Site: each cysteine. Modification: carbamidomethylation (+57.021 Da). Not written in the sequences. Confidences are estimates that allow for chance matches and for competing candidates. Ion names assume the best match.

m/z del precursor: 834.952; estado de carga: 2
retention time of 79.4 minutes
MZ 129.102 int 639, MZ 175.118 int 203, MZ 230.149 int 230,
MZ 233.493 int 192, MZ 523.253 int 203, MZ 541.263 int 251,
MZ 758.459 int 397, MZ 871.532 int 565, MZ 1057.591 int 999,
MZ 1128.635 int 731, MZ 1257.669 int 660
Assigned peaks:
175.118  y1+
758.459  y7+
871.532  y8+
1057.591  y10+
1128.635  y11+
1257.669  y12+
541.263  b5+
523.253  b5-H2O+
230.149  TK internal
Proposed peptides:
1) (-17.03)-QATKEAGEISGLNVLR (confidence 0.90)
Modified residues: cyclisation to pyroglutamate on the N-terminus | Intensity explained: 84% | Cleavages seen: 6 of 15 | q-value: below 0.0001 | Residues the ladder does not order: Q1-K4, G7-E8, S10-L15

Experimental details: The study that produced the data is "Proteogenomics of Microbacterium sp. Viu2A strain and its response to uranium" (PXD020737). Sample species: Microbacterium sp. Sample conditions: strain: Viu2A. Peptides were generated by digestion with trypsin. Instrument for these spectra: Q Exactive HF.